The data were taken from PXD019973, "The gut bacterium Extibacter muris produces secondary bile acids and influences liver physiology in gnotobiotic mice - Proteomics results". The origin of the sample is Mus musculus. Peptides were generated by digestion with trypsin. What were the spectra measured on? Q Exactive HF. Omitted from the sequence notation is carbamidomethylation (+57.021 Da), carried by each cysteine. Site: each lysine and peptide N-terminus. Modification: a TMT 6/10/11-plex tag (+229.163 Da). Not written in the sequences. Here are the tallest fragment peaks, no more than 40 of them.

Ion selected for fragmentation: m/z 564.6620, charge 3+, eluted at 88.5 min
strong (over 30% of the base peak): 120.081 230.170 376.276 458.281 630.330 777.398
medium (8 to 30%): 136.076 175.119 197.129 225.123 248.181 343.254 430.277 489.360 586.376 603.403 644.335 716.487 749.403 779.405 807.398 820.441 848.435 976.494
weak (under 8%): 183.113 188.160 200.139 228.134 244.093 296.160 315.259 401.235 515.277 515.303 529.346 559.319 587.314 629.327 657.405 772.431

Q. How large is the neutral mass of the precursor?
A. 1690.964 Da = 3 × (m/z − 1.00728).

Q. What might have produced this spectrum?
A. LN[Deamidated]GDFAQLNLK
Confidence in the match: very high, 99%
Competing matches: none close

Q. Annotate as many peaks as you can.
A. {"376.276": "y1 +K", "489.360": "y2 +L", "603.403": "y3 +N", "716.487": "y4 +L", "343.254": "b1 +L", "458.281": "b2 +N[Deamidated]", "515.303": "b3 +G", "630.330": "b4 +D", "777.398": "b5 +F", "848.435": "b6 +A", "976.494": "b7 +Q", "586.376": "y3-NH3", "315.259": "a1", "749.403": "a5", "820.441": "a6", "200.139": "int(LN-CO)", "228.134": "int(LN)", "120.081": "immonium F", "230.170": "intact tag"}